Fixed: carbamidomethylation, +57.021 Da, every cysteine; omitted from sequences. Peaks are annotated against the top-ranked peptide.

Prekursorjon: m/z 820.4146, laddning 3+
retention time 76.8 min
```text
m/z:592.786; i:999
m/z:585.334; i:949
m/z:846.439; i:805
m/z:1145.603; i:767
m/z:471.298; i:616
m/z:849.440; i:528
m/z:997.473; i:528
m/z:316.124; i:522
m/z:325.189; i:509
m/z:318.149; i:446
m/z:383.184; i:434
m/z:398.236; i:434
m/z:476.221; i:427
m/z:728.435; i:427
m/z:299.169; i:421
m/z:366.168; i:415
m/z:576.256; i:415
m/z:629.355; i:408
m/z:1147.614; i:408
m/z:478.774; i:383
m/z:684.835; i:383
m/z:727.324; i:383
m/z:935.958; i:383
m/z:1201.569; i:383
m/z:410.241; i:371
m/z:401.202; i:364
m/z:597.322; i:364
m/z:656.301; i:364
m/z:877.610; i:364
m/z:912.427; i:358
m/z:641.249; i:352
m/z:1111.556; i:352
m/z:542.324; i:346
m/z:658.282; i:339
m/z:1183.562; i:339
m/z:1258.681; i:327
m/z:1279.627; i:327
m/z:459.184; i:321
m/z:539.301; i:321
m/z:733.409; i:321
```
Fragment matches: [(299.169, "int(AQV)"), (325.189, "int(PNL)"), (401.202, "int(TIAD)"), (459.184, "b6"), (471.298, "y4"), (585.334, "y5"), (641.249, "b8-NH3"), (658.282, "b8"), (846.439, "y7"), (1145.603, "y10"), (1183.562, "b13-H2O"), (1201.569, "b13"), (1258.681, "y11")]
Sequence: GADASGAQVETITIADLNFNPNLK 90%
Modifications: none; Monoisotopic mass: 2458.2340 Da; Error: -4.9 ppm; Explained intensity: 36%; Backbone bonds with an ion: 7 of 23; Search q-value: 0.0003; Protein match: Putative NADPH-quinone reductase (Modulator of drug activity B) (SAMN05444388_1021, A0A1M5IAZ4); Protein positions: 27-50; Precursor neutral mass: 2458.222 Da; Residues whose order the peaks leave open: G1-G6, A7-Q8, V9-T13, A15-L17, N18-F19, P21-K24

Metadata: The analysed material came from Flavobacterium johnsoniae. Proteins were subjected to digestion with trypsin. The instrument used was timsTOF Pro.